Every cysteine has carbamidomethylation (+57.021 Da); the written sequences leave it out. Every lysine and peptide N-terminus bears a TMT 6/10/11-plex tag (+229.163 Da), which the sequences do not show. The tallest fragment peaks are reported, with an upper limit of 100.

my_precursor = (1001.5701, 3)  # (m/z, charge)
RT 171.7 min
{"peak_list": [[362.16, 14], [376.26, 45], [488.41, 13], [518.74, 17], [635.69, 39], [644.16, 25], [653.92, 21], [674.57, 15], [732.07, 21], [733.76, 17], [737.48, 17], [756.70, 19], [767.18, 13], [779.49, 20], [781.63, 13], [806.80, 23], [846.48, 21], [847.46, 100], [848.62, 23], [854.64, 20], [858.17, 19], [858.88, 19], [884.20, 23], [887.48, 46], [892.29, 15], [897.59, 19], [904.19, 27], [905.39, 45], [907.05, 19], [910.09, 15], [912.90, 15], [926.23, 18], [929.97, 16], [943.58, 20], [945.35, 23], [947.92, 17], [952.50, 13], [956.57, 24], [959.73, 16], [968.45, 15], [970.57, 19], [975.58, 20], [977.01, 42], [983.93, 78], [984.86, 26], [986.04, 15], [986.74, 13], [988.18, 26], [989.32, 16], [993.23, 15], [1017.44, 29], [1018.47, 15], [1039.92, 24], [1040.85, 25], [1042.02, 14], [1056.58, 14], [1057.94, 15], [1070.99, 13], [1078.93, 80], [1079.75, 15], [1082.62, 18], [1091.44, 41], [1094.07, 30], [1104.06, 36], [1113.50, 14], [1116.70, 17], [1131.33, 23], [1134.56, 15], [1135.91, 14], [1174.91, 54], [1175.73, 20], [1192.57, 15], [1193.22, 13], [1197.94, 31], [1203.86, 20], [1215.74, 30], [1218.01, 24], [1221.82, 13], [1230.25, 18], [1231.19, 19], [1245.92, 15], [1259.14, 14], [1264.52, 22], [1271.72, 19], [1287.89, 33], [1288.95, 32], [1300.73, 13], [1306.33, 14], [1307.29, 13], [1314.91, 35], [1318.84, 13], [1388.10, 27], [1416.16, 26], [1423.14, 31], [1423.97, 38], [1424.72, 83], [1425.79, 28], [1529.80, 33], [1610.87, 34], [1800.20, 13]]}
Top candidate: CALTGDGLVNGLEWLAQELKK
Match confidence: confident
Mods: only the fixed ones
Formula: C126[13C]12H227N30[15N]3O38S
Calculated monoisotopic mass: 3001.6879 Da
Error: +0.2 ppm
Intensity explained: 30%
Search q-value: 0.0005
Protein match: ADP-ribosylation factor 1 (PAPYR_8108, A0ABQ8UBF6)
Protein positions: 202-222
Organism: Paratrimastix pyriformis
Precursor neutral mass: 3001.688 Da
Termini: one end was not made by the enzyme
Order not fixed by the main ion series: C1-A2, L3-D6, G7-L8, G11-E13, A16-Q17
What each peak is: 362.16 is a1; 376.26 is y1; 488.41 is y4++; 635.69 is b11-H2O++; 733.76 is y2; 737.48 is y8++; 846.48 is y3; 847.46 is b6; 848.62 is b6 iso1; 858.88 is y10++ or b14++; 887.48 is y11++; 975.58 is y4; 1017.44 is b8; 1018.47 is b8 iso1; 1078.93 is y15++; 1116.70 is b9; 1135.91 is b19++; 1174.91 is y6; 1175.73 is y6 iso1; 1271.72 is y19++; 1287.89 is y7; 1288.95 is y7 iso1; 1529.80 is b13

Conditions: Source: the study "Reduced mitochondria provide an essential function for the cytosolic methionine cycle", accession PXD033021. Origin (species): Paratrimastix pyriformis. The sample: material: cells; tmt channels: differential centrifugation subcellular fractions (LOPIT). Cleavage enzyme: trypsin. Which instrument and fragmentation? Orbitrap Fusion and CID. Fragments were measured at unit resolution, so match them within 0.5 m/z.